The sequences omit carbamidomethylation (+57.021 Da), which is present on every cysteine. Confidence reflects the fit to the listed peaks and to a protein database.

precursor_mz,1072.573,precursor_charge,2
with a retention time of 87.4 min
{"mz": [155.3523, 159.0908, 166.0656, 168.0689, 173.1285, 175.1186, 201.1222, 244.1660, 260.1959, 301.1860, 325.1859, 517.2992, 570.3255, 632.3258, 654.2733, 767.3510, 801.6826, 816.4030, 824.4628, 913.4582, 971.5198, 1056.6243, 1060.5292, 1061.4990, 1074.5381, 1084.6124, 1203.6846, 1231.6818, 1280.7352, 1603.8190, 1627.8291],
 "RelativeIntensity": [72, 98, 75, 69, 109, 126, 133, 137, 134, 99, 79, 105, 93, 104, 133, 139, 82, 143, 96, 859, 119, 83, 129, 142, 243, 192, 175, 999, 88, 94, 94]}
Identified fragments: 260.1959: y2 | 517.2992: y4 | 632.3258: y5 | 816.4030: y7 | 913.4582: y8 | 1060.5292: y9 | 1603.8190: y14 | 824.4628: b8 | 971.5198: b9 | 1084.6124: b10 | 1231.6818: b11 | 1627.8291: b15 | 1203.6846: a11 | 173.1285: internal TV-CO | 201.1222: internal TV | 654.2733: internal PPSDEQ
Sequence: [Acetyl]-RTVAAPSVFIFPPSDEQLK (0.99)
Modified residues: acetylation on the N-terminus | Intensity explained: 69% | Observed mass: 2143.131 Da | Order taken from the database: R1-A5, P6-V8, P13-S14, E16-Q17, L18-K19

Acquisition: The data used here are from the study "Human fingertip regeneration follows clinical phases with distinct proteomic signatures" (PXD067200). Taxon: Homo sapiens. The sample: material: wound fluid; clinical group: fingertip amputation wound; treatment: silicone finger cap. Enzyme used for proteolysis: trypsin. Instrument: Q Exactive HF.